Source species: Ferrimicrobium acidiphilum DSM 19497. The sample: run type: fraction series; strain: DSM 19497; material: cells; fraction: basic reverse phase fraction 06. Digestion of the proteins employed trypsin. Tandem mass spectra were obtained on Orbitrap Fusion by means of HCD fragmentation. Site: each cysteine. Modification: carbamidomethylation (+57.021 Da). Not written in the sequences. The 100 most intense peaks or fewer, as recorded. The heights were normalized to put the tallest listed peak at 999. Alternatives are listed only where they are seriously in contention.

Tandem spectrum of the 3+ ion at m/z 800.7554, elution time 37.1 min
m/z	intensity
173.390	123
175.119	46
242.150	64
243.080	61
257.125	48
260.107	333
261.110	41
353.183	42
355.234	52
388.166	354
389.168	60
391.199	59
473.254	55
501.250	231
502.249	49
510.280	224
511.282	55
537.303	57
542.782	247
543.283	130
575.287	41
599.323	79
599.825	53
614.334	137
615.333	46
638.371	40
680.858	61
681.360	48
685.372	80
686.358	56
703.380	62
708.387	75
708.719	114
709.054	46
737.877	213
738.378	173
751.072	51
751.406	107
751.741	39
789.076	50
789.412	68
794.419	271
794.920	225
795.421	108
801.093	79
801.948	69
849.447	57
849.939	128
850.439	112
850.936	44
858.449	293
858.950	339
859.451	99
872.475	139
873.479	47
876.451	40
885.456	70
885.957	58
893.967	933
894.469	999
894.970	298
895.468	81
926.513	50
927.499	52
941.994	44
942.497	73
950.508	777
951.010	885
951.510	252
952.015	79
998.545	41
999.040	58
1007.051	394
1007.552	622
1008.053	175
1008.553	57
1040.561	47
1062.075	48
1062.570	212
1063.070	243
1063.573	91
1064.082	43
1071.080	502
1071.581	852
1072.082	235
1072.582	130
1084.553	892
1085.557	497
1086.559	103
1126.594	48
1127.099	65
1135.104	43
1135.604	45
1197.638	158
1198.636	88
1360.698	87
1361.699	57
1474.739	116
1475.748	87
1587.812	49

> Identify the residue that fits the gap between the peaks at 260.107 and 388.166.
The peaks are 128.059 apart, matching glutamine (Q) with residue mass 128.059.

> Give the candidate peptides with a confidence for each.
#1 MQQLLAQLNYLPDSFKPTHR - 99%

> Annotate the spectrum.
894.469 y15++ iso1; 893.967 y15++; 1084.553 y9; 951.010 y16++ iso1; 1071.581 y18++ iso1; 950.508 y16++; 1007.552 y17++ iso1; 1071.080 y18++; 1085.557 y9 iso1; 1007.051 y17++; 388.166 b3; 858.950 y14++ iso1; 260.107 b2; 894.970 y15++ iso2; 858.449 y14++; 794.419 y13++; 951.510 y16++ iso2; 542.782 y9++; 1063.070 y18-NH3++ iso1; 1072.082 y18++ iso2; 501.250 b4; 794.920 y13++ iso1; 510.280 y4; 737.877 y12++; 1062.570 y18-NH3++; 1008.053 y17++ iso2; 738.378 y12++ iso1; 1197.638 y10; 872.475 y7; 614.334 b5; 543.283 y9++ iso1; 1072.582 y18++ iso3; 849.939 y14-NH3++; 1474.739 y12; 850.439 y14-NH3++ iso1; 795.421 y13++ iso2; 1086.559 y9 iso2; 859.451 y14++ iso2; 1063.573 y18-NH3++ iso2; 1198.636 y10 iso1; 1360.698 y11; 1475.748 y12 iso1; 895.468 y15++ iso3; 685.372 b6; 599.323 y10++; 952.015 y16++ iso3; 942.497 y16-NH3++ iso1; 885.456 y15-NH3++; 1127.099 y19-NH3++ iso1; 242.150 int(QL); 243.080 b2-NH3; 680.858 y11++; 389.168 b3 iso1; 391.199 int(LNY); 885.957 y15-NH3++ iso1; 999.040 y17-NH3++ iso1; 1361.699 y11 iso1; 1008.553 y17++ iso3; 849.447 y14-H2O++; 473.254 a4; 511.282 y4 iso1; 599.825 y10++ iso1; 355.234 int(QLL); 926.513 b8; 502.249 b4 iso1; 257.125 int(QQ); 681.360 y11++ iso1; 1062.075 y18-H2O++; 1126.594 y19-NH3++; 873.479 y7 iso1; 1040.561 b9; 175.119 y1; 615.333 b5 iso1; 1135.604 y19++ iso1; 941.994 y16-NH3++; 850.936 y14-NH3++ iso2; 1135.104 y19++; 1064.082 y18-NH3++ iso3; 998.545 y17-NH3++; 575.287 int(PDSFK); 261.110 b2 iso1; 638.371 y5

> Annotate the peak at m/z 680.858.
m/z 680.858: y11++, the last 11 residues (YLPDSFKPTHR), charge 2+.

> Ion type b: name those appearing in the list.
b2, b3, b4, b5, b6, b8 and b9.

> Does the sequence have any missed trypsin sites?
Zero missed sites.

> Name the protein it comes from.
L,D-transpeptidase catalytic domain (FEAC_15050, A0A0D8FTX7), residues 151 to 170.